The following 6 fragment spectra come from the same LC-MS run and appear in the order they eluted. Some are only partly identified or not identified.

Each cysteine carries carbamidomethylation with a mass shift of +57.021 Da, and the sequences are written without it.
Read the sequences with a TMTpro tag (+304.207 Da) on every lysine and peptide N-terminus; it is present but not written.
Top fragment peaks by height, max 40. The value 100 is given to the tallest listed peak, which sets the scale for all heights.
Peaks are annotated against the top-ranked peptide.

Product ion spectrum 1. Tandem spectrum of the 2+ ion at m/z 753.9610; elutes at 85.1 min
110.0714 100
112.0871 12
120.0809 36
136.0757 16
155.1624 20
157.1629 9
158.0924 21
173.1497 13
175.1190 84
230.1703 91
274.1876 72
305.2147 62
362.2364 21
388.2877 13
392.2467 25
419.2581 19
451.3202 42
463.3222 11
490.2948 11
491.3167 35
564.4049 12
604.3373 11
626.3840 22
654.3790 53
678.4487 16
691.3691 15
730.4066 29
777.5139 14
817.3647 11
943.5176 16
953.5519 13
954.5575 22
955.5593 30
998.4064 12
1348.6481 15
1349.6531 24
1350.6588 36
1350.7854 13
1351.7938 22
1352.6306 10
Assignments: y1 = 451.3202, y2 = 564.4049, y3 = 678.4487, y4 = 777.5139, b1 = 362.2364, b5 = 730.4066, b7 = 943.5176, cleaved tag = 305.2147
Shortlist:
1. GPGVDVNLK	0.85
Calculated monoisotopic mass: 1505.9063 Da

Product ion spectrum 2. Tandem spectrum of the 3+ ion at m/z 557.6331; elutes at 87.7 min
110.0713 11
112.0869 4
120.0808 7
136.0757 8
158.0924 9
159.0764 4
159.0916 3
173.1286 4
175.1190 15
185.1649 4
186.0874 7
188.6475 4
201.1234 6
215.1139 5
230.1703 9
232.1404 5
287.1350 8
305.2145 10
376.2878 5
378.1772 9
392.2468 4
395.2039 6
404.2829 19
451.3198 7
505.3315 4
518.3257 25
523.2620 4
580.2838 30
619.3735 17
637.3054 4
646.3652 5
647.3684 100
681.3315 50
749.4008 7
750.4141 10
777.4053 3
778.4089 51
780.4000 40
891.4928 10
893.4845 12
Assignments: y1 = 175.1190, y2 = 232.1404, y3 = 395.2039, y4 = 523.2620, y5 = 580.2838, y6 = 681.3315, y7 = 780.4000, y8 = 893.4845, b1 = 404.2829, b2 = 518.3257, b3 = 647.3684, b4 = 778.4089, b5 = 891.4928, y1-NH3 = 158.0924, y2-NH3 = 215.1139, y3-NH3 = 378.1772, a1 = 376.2878, a3 = 619.3735, a4 = 750.4141, int TG = 159.0764, int VT-CO = 173.1286, int GQ = 186.0874, int VT = 201.1234, int TGQ = 287.1350, imm R-NH3 = 112.0869, imm Y = 136.0757, cleaved tag = 305.2145
Shortlist:
1. VNEMIVTGQYGR	0.99
Calculated monoisotopic mass: 1669.8782 Da

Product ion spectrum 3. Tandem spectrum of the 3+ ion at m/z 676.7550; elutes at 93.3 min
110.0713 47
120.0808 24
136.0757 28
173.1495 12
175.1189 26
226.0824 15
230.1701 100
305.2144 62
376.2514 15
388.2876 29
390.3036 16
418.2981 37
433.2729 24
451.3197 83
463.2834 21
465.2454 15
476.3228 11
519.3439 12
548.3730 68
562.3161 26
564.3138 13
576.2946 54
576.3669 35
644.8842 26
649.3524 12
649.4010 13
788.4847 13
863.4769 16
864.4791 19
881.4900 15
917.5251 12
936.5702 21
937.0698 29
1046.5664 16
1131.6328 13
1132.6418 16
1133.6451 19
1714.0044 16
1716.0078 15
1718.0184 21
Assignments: y1 = 451.3197, b1 = 433.2729, b2 = 562.3161, b4 = 788.4847, b5 = 917.5251, b6 = 1046.5664, cleaved tag = 305.2144
Shortlist:
1. QELLEEVKK	0.99
Calculated monoisotopic mass: 2027.2448 Da

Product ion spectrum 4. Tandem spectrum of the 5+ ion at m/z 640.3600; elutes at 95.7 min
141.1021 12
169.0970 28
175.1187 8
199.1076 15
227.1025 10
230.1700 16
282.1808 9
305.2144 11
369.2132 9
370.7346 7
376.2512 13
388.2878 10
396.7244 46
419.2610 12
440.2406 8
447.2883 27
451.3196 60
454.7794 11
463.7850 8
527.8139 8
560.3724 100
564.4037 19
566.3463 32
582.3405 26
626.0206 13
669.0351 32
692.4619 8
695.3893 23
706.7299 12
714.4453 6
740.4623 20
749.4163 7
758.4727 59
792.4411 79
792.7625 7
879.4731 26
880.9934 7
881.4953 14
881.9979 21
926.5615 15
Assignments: y1 = 451.3196, y2 = 564.4037, y3 = 692.4619, b1 = 376.2512, b4²⁺ = 527.8139, b7³⁺ = 582.3405, b8³⁺ = 626.0206, b9³⁺ = 669.0351, b10³⁺ = 706.7299, b11³⁺ = 749.4163, cleaved tag = 305.2144
Shortlist:
1. AMKDEEKMELQEMQLK	0.50
2. AMKDEEKMEIQEMQLK	0.50
Apparently also in the isolation window: AALPTPALSPEDK (3+, m/z 640.04): b2 = 447.2883, b3 = 560.3724, y2 = 566.3463, y3 = 695.3893, b5 = 758.4727, y4 = 792.4411, y5 = 879.4731, b7 = 926.5615

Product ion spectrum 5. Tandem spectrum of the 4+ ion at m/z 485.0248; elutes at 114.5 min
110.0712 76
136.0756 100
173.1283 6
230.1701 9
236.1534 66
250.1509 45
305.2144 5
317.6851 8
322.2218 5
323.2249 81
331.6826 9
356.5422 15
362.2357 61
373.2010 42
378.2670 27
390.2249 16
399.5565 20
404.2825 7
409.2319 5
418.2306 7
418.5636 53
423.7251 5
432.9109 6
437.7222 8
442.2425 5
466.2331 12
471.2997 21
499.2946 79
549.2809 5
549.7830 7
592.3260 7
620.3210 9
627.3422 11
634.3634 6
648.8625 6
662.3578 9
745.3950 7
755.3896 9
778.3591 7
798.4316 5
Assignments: y6 = 778.3591, b1 = 404.2825, imm H = 110.0712, cleaved tag = 305.2144
Shortlist:
1. VLETLVTVAEEHHR	0.55

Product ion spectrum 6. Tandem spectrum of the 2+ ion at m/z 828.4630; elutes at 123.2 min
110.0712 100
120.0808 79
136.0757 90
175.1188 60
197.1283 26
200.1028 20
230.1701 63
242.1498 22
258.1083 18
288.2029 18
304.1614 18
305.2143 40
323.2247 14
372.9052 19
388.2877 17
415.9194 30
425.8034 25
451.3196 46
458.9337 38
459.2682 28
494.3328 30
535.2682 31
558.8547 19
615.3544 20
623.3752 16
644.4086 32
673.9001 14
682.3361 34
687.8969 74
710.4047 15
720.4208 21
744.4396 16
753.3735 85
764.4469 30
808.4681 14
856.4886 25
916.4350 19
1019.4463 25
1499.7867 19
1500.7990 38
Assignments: y1 = 175.1188, y2 = 304.1614, b3 = 710.4047, imm Y = 136.0757, cleaved tag = 305.2143
Shortlist:
1. YLELISSIEER	0.90
Calculated monoisotopic mass: 1654.9102 Da

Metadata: Taxonomy: Homo sapiens. Cleaved with trypsin. Fragment spectra were generated by HCD and measured on Orbitrap Exploris 480.